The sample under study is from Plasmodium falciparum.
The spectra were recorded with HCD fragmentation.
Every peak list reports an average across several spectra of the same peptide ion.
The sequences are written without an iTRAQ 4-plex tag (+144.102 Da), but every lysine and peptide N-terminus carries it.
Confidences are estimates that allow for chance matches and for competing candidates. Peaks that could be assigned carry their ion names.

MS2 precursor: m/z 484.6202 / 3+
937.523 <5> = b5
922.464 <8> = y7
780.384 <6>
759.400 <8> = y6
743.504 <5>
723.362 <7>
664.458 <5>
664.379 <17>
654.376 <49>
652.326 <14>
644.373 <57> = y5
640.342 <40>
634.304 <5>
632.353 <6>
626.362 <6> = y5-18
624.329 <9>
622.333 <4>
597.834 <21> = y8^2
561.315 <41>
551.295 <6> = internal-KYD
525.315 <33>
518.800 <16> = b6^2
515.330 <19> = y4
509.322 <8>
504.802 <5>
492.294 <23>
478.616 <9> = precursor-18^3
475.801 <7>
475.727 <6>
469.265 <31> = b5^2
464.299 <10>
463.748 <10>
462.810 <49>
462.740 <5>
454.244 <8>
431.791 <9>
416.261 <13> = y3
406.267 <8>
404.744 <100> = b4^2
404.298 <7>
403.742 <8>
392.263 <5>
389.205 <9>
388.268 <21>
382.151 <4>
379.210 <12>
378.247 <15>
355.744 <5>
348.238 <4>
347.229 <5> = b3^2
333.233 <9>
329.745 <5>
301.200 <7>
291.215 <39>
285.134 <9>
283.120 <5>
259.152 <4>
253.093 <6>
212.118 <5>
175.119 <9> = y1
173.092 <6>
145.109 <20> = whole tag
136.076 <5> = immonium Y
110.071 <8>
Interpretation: LKYDEVIQR
Est. probability: 0.99
Modifications: only the fixed ones
Bond coverage: 7 of 8
Order taken from the database: I7-Q8